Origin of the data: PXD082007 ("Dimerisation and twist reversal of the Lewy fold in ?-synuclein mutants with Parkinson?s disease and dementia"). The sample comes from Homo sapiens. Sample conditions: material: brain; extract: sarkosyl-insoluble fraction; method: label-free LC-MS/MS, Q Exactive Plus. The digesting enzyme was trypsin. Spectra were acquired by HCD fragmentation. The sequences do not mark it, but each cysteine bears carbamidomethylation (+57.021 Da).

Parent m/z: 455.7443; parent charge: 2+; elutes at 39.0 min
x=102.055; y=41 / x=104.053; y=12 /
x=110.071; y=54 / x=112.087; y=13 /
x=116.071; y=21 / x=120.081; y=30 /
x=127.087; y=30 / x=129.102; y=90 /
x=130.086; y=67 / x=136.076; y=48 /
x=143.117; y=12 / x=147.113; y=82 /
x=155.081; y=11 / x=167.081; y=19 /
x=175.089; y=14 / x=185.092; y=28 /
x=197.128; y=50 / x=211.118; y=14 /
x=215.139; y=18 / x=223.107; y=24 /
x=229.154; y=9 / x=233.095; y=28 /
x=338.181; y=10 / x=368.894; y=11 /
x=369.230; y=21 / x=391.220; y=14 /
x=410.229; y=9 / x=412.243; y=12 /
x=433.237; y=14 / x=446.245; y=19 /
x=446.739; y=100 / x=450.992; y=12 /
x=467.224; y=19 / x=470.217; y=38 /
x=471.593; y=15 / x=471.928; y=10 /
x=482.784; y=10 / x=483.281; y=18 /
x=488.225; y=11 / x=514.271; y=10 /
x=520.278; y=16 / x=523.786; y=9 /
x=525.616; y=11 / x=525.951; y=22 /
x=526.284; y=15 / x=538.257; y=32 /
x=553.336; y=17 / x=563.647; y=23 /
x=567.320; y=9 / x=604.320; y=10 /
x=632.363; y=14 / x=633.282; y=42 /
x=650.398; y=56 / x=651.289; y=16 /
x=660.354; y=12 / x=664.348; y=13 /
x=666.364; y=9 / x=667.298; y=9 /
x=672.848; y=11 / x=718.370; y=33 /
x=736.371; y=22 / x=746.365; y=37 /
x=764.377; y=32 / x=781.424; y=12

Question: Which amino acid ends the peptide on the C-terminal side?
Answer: K = lysine.

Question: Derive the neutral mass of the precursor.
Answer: Taking the proton mass 1.00728 off the m/z and then multiplying by 2 gives 909.474 Da.

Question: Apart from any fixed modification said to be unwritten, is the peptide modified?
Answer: No, none to report.

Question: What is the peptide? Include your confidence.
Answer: EMARYLK - 98%

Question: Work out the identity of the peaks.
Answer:
446.739	p-H2O++
129.102	y1-H2O
147.113	y1
130.086	y1-NH3
650.398	y5
136.076	Y immonium
633.282	b5-H2O
102.055	a1
470.217	b4-H2O
746.365	b6-H2O
764.377	b6
233.095	a2
651.289	b5
391.220	y6++
112.087	R-NH3 immonium
104.053	M immonium
781.424	y6
488.225	b4

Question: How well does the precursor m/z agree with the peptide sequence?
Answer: The calculated value is m/z 455.7444, and the resulting error is -0.2 ppm.